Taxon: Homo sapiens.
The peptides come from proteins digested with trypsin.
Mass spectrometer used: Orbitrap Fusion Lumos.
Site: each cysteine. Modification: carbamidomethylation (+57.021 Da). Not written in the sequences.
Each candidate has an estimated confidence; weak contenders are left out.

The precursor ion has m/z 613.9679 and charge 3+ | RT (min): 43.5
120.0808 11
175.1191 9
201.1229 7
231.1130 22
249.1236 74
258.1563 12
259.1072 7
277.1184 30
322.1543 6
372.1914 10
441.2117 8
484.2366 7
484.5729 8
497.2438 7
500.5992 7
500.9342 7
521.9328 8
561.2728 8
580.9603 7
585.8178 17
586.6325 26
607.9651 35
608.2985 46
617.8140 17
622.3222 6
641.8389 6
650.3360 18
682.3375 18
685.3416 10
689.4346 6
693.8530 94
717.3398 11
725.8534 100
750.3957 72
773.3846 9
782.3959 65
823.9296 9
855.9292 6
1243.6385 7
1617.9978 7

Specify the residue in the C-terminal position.
The residue is arginine (R).

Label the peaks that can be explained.
725.8534: y11^2, 693.8530: y11-CH4SO^2, 249.1236: a2, 750.3957: y12-CH4SO^2, 782.3959: y12^2, 608.2985: prec-NH3^3, 607.9651: prec-H2O^3, 277.1184: b2, 650.3360: y10-CH4SO^2, 682.3375: y10^2, 585.8178: y9-CH4SO^2, 617.8140: y9^2, 258.1563: y2-CH4SO, 120.0808: imm(F), 717.3398: y11-NH3^2, 372.1914: b3-H2O, 175.1191: y1, 823.9296: y13-CH4SO^2, 773.3846: y12-H2O^2, 521.9328: y12^3, 484.5729: y11^3 M+1, 561.2728: y8^2, 1243.6385: b10-NH3, 484.2366: y11^3, 259.1072: b2-H2O, 497.2438: y7^2, 201.1229: internal LS, 322.1543: y2, 622.3222: b10-NH3^2, 855.9292: y13^2

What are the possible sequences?
EFLSELQRKEEEM(+15.99)R, probability 0.99